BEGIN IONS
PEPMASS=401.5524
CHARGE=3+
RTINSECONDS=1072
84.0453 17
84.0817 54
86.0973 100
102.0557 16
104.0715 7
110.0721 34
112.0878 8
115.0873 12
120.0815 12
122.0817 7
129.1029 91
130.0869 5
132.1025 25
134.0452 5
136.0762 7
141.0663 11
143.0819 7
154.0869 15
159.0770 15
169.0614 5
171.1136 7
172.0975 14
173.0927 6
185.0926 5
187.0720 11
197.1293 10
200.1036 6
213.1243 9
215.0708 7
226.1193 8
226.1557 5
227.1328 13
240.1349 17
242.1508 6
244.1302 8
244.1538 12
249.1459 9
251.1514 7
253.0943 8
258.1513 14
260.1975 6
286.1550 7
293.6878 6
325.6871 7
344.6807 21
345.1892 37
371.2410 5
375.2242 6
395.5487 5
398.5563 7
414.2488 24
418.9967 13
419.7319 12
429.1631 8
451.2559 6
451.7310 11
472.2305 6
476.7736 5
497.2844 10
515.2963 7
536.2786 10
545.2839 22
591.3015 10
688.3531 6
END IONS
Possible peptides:
- REKTPSEDKL: 99%
PTMs: none
Formula: C50H87N15O19
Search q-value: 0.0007
Protein match: Biorientation of chromosomes in cell division protein 1-like 1 (BOD1L1, Q8NFC6)
Location: 730-739
Protein's organism: Homo sapiens
Measured neutral mass: 1201.635 Da
Labelled peaks:
m/z 132.1025: y1+
m/z 260.1975: y2+
m/z 375.2242: y3+
m/z 591.3015: y5+
m/z 688.3531: y6+
m/z 344.6807: y6++
m/z 286.1550: b2+
m/z 414.2488: b3+
m/z 515.2963: b4+
m/z 258.1513: b4++
m/z 472.2305: b8++
m/z 536.2786: b9++
m/z 497.2844: b4-H2O+
m/z 249.1459: b4-H2O++
m/z 395.5487: precursor-H2O+++
m/z 429.1631: PSED internal
m/z 84.0453: Imm-E-H2O
m/z 84.0817: Imm-K-NH3
m/z 86.0973: Imm-L/I
m/z 102.0557: Imm-E
m/z 112.0878: Imm-R-NH3

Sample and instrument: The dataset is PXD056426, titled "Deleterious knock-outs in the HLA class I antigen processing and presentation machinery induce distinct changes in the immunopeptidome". The sample derives from Homo sapiens. Recorded for this sample: strain: HAP1; material: cultured cells; extract: HLA class I immunopeptides (W6/32 immunoprecipitation). Data were acquired on peptides that had not been treated with a protease. Mass spectrometer: Q Exactive HF. Fragmentation method: HCD.